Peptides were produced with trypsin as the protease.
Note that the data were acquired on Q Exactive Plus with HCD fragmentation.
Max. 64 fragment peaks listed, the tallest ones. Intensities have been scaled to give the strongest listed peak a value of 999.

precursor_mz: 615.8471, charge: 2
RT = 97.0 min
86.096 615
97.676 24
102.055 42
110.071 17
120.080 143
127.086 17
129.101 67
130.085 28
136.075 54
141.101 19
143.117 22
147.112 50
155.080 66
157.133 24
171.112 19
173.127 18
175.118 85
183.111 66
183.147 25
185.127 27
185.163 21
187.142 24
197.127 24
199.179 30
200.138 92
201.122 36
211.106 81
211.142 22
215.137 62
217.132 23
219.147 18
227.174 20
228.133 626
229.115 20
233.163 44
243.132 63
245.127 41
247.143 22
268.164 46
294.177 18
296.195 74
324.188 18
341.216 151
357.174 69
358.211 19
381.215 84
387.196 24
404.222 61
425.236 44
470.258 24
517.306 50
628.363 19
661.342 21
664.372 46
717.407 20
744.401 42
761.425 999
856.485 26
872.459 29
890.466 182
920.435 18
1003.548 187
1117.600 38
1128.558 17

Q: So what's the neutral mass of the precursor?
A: 1229.680 Da, found by subtracting 1.00728 from the m/z and multiplying the difference by 2.

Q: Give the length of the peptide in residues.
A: 10 residues.

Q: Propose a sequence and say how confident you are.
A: INLEPFITQR
Match probability: 99%

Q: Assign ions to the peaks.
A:
y1 175.118
y3 404.222
y4 517.306
y5 664.372
y6 761.425
y6++ 381.215
y7 890.466
y8 1003.548
y9 1117.600
b2 228.133
b3 341.216
b4 470.258
y3-NH3 387.196
y6-NH3 744.401
y7-H2O 872.459
b2-NH3 211.106
b3-NH3 324.188
a2 200.138
internal-IT-CO 187.142
internal-IT-H2O 197.127
internal-IT 215.137
internal-PF-CO 217.132
internal-LE 243.132
internal-PF 245.127
internal-NLE 357.174
internal-PFI 358.211
imm. L/I 86.096
imm. E 102.055
imm. F 120.080